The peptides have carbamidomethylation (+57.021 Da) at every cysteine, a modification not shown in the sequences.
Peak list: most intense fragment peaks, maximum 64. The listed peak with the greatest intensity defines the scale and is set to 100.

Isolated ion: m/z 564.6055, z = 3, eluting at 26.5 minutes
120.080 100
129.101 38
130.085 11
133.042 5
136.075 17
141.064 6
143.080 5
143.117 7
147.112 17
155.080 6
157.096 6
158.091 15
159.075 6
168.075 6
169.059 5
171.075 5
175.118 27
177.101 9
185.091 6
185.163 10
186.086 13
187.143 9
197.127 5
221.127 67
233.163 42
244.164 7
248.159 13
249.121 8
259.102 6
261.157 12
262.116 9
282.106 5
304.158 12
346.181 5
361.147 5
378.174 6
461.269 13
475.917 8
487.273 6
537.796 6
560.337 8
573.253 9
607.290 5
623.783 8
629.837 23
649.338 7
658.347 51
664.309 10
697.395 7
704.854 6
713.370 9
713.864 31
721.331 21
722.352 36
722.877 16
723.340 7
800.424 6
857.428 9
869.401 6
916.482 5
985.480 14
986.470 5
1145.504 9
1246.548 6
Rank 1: LFNATCGACHVGGVTK
How sure: 0.99
Mass error: +1.6 ppm
Intensity explained: 37%
Backbone bonds with an ion: 10 of 15
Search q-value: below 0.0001
Source protein: Photosystem II extrinsic protein V (psbV, A0T0C6)
Taxon: Phaeodactylum tricornutum
Fragment matches:
m/z 120.08: F immonium
m/z 129.10: y1-H2O
m/z 130.09: y1-NH3
m/z 133.04: C(cam) immonium
m/z 147.11: y1
m/z 233.16: a2
m/z 248.16: y2
m/z 261.16: b2
m/z 461.27: y5
m/z 560.34: y6
m/z 573.25: y11^2
m/z 623.78: y12^2
m/z 697.40: y7
m/z 857.43: y8
m/z 985.48: y10
m/z 1145.50: y11
m/z 1246.55: y12

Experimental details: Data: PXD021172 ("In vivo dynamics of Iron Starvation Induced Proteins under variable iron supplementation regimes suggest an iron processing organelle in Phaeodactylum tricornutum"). The sample comes from Phaeodactylum tricornutum. The sample: material: cells. Protease: trypsin. These spectra were measured on Q Exactive Plus.